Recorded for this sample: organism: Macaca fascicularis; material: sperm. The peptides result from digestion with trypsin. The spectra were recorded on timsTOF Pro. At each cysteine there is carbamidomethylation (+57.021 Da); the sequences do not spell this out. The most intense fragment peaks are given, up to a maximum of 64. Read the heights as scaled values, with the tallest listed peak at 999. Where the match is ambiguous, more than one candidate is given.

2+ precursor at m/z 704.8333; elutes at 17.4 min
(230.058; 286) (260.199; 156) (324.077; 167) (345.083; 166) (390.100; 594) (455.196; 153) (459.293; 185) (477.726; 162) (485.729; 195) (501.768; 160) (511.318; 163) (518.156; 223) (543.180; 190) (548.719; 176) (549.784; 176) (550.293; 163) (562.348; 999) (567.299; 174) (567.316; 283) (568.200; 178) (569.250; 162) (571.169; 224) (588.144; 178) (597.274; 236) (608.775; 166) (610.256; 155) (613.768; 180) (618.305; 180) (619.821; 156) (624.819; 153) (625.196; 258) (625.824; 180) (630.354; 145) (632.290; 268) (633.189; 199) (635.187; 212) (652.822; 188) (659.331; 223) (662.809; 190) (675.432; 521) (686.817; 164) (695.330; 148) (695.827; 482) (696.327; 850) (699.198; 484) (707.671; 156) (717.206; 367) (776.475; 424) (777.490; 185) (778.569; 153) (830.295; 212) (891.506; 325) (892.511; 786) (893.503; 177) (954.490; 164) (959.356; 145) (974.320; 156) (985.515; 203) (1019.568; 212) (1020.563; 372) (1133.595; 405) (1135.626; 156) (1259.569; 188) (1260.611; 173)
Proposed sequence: CDNQDTISSKLK - 99%
Matched intensity: 41%; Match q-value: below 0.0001; Precursor neutral mass: 1407.652 Da; Order taken from the database: S8-K10, L11-K12
Identified fragments:
(230.058; 286)[?] (260.199; 156)[y2] (324.077; 167)[?] (345.083; 166)[?] (390.100; 594)[b3] (455.196; 153)[?] (459.293; 185)[?] (477.726; 162)[?] (485.729; 195)[?] (501.768; 160)[y9-17^2] (511.318; 163)[?] (518.156; 223)[b4] (543.180; 190)[?] (548.719; 176)[?] (549.784; 176)[?] (550.293; 163)[?] (562.348; 999)[y5] (567.299; 174)[?] (567.316; 283)[y10^2] (568.200; 178)[?] (569.250; 162)[?] (571.169; 224)[?] (588.144; 178)[?] (597.274; 236)[?] (608.775; 166)[?] (610.256; 155)[?] (613.768; 180)[?] (618.305; 180)[?] (619.821; 156)[?] (624.819; 153)[y11^2] (625.196; 258)[?] (625.824; 180)[?] (630.354; 145)[?] (632.290; 268)[?] (633.189; 199)[b5] (635.187; 212)[?] (652.822; 188)[?] (659.331; 223)[?] (662.809; 190)[?] (675.432; 521)[y6] (686.817; 164)[?] (695.330; 148)[?] (695.827; 482)[precursor-18^2] (696.327; 850)[precursor-17^2] (699.198; 484)[?] (707.671; 156)[?] (717.206; 367)[b6-17] (776.475; 424)[y7] (777.490; 185)[?] (778.569; 153)[?] (830.295; 212)[b7-17] (891.506; 325)[y8] (892.511; 786)[?] (893.503; 177)[?] (954.490; 164)[?] (959.356; 145)[?] (974.320; 156)[?] (985.515; 203)[?] (1019.568; 212)[y9] (1020.563; 372)[?] (1133.595; 405)[y10] (1135.626; 156)[?] (1259.569; 188)[?] (1260.611; 173)[?]